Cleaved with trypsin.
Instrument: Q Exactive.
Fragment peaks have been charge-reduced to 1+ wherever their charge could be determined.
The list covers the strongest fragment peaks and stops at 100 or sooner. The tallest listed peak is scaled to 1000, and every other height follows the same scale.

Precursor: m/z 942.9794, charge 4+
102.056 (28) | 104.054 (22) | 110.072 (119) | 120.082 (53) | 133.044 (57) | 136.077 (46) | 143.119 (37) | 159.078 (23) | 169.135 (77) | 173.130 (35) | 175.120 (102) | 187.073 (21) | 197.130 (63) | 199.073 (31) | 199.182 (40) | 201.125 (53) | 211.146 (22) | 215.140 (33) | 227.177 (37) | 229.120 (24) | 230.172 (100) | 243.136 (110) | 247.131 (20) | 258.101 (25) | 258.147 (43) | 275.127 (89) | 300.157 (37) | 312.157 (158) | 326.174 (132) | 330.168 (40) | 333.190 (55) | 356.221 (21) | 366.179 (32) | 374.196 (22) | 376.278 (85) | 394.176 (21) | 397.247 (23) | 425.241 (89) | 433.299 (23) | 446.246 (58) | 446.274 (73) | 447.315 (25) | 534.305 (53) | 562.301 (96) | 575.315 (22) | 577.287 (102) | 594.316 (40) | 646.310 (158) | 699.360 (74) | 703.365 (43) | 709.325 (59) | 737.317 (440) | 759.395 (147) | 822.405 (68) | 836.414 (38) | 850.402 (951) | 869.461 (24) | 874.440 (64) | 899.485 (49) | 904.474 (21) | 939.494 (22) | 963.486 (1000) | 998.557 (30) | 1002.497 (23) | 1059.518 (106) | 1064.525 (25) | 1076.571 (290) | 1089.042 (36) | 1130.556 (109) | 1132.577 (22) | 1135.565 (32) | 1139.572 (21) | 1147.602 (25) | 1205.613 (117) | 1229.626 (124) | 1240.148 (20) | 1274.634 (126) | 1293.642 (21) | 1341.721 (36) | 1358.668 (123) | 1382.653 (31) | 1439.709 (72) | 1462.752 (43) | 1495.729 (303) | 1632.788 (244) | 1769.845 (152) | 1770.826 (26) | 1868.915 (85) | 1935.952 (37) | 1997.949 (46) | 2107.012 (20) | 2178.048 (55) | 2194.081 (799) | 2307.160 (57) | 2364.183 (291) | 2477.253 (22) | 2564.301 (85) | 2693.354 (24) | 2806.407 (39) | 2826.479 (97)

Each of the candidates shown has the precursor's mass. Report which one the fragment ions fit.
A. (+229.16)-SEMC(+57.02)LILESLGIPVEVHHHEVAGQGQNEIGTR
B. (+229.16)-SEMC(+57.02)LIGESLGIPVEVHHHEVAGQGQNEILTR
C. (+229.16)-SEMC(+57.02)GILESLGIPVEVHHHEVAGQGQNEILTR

A - (+229.16)-SEMC(+57.02)LILESLGIPVEVHHHEVAGQGQNEIGTR.

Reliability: almost certain, 99%
Labelled peaks: 102.056 [immonium E], 104.054 [immonium M], 110.072 [immonium H], 133.044 [immonium C(cam)], 159.078 [GT internal], 169.135 [PV-CO internal], 173.130 [SL-CO internal], 175.120 [y1], 197.130 [PV internal], 199.182 [LI-CO internal], 201.125 [SL internal], 211.146 [IP internal], 215.140 [LE-CO internal], 227.177 [LI internal], 229.120 [VE internal], 230.172 [intact tag], 243.136 [LE internal], 247.131 [HH-CO internal], 258.147 [SLG internal], 275.127 [HH internal], 300.157 [EVA internal], 312.157 [LES-H2O internal], 326.174 [PVE internal], 330.168 [LES internal], 333.190 [y3], 356.221 [ILE internal], 366.179 [EVH internal], 374.196 [VHH internal], 425.241 [PVEV internal], 446.246 [b2], 446.274 [y4], 562.301 [PVEVH internal], 575.315 [y5], 577.287 [b3], 699.360 [PVEVHH internal], 709.325 [a4], 737.317 [b4], 822.405 [a5], 850.402 [b5], 874.440 [y8], 963.486 [b6], 1002.497 [y9], 1059.518 [y10], 1076.571 [b7], 1130.556 [y11], 1205.613 [b8], 1229.626 [y12], 1274.634 [b9-H2O], 1358.668 [y13], 1462.752 [b11], 1495.729 [y14], 1632.788 [y15], 1769.845 [y16], 1868.915 [y17], 1997.949 [y18], 2194.081 [y20], 2307.160 [y21], 2364.183 [y22], 2477.253 [y23], 2564.301 [y24], 2693.354 [y25], 2806.407 [y26]